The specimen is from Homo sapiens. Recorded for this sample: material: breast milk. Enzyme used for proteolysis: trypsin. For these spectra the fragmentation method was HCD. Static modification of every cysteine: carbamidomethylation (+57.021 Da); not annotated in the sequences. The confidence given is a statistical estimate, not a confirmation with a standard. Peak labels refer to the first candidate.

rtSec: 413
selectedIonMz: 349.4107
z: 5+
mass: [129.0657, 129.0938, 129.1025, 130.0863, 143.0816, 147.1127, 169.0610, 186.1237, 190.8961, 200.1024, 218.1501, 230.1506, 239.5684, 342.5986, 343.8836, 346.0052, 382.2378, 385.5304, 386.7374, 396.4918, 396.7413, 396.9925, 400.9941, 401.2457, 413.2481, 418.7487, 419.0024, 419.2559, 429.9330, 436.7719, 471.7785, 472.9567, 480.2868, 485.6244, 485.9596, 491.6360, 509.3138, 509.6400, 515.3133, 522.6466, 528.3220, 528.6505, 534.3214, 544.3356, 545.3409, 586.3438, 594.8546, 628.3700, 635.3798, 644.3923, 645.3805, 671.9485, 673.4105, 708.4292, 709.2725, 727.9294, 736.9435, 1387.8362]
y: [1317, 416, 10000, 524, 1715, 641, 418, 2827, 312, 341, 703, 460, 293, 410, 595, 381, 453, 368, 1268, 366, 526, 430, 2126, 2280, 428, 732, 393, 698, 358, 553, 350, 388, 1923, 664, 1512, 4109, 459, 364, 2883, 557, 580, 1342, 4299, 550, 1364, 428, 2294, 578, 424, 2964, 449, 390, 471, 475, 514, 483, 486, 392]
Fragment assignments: 147.1127 -> y1, 218.1501 -> y2, 545.3409 -> y5, 401.2457 -> y7^2+, 436.7719 -> y8^2+, 480.2868 -> y9^2+, 544.3356 -> y10^2+, 594.8546 -> y11^2+, 644.3923 -> y12^2+, 429.9330 -> y12^3+, 708.4292 -> y13^2+, 736.9435 -> y14^2+, 491.6360 -> y14^3+, 515.3133 -> y15^3+, 534.3214 -> y16^3+, 143.0816 -> b2, 200.1024 -> b3, 471.7785 -> b11^2+, 635.3798 -> b14^2+, 129.1025 -> y1-18, 130.0863 -> y1-17, 528.3220 -> y5-17, 586.3438 -> y11-17^2+, 727.9294 -> y14-18^2+, 346.0052 -> precursor-17^5+, 129.0657 -> int. AG, 186.1237 -> int. GK, 230.1506 -> int. TK
Leading candidate: AAGAGKVTKSAQKAQKAK
Probability correct: 99%
Modified residues: none | Molecular formula: C74H135N25O23 | Precursor error: +0.5 ppm | Backbone bonds with an ion: 14 of 17 | Measured neutral mass: 1742.017 Da